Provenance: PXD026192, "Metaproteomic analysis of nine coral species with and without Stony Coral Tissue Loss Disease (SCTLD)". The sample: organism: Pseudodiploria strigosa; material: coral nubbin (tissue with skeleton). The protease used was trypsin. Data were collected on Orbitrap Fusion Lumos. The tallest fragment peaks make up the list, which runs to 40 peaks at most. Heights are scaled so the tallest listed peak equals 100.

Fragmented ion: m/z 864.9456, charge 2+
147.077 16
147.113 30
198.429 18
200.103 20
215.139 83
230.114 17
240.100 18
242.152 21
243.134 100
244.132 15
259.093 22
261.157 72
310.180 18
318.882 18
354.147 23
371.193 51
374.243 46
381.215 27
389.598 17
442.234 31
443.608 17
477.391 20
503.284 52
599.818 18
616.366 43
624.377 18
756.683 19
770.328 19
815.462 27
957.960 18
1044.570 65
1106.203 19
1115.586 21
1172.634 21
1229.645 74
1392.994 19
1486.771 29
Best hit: unknown